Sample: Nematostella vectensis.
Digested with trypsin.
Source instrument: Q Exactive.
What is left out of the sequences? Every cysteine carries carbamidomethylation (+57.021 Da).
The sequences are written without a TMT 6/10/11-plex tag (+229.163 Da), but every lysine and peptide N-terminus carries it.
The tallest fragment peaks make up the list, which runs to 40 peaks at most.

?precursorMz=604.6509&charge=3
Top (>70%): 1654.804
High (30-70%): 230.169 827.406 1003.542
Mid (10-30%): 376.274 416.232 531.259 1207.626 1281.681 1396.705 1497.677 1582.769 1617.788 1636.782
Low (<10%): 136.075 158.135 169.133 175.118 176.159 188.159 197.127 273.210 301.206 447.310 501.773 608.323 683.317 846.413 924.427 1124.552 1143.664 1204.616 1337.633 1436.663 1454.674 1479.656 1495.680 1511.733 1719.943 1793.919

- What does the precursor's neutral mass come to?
  1810.931 Da, i.e. (m/z − 1.00728) × 3.

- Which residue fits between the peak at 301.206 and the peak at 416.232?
  Gap 115.026: aspartate (D), residue mass 115.027.

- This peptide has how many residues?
  The peptide has 10 residues.

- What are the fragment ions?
  376.274  y(1) +K
447.310  y(2) +A
924.427  y(6)
1281.681  y(7) +K
1396.705  y(8) +D
1511.733  y(9) +D
301.206  b(1) +A
416.232  b(2) +D
531.259  b(3) +D
1003.542  b(5) +KD
683.317  b(8)^2+ +SN[Deamidated]C
1436.663  b(9) +A
273.210  a(1)
230.169  intact tag

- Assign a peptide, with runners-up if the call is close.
  ADDKDSN[Deamidated]CAK - 85%

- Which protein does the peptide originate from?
  ZP domain-containing protein (NEMVEDRAFT_v1g204835, A7S0C8), residues 307 to 316.